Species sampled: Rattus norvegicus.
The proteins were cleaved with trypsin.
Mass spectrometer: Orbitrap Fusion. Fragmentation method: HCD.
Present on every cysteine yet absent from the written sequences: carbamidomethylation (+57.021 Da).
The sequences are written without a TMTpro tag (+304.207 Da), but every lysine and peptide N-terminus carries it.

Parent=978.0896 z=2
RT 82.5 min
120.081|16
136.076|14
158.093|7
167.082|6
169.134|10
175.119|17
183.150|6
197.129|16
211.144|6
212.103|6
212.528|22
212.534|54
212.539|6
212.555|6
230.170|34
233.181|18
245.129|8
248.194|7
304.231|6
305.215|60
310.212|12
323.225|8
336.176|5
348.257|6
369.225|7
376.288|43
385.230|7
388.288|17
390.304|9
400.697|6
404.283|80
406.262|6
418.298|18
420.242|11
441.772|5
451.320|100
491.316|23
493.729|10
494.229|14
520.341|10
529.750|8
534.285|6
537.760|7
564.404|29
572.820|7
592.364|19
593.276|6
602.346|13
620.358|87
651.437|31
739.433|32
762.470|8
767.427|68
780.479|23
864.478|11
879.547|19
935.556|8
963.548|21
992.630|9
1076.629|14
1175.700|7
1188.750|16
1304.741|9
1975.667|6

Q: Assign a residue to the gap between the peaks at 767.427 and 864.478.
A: The peaks are 97.051 apart, matching proline (P) with residue mass 97.053.

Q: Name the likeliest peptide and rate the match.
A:
#1 VSEFPVIVESLK | almost certain

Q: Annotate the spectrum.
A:
mz,ion
451.320,y1
620.358,b3
404.283,b1
767.427,b4
305.215,cleaved tag
376.288,a1
739.433,a4
651.437,y3
564.404,y2
491.316,b2
780.479,y4
963.548,b6
879.547,y5
592.364,a3
120.081,imm. F
1188.750,y8
197.129,int(PV)
1076.629,b7
602.346,b3-H2O
310.212,int(PVI)
864.478,b5
169.134,int(PV-CO)
992.630,y6
1304.741,b9
245.129,int(FP)
762.470,y4-H2O
935.556,a6
1175.700,b8

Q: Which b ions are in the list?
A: b1, b2, b3, b4, b5, b6, b7, b8 and b9.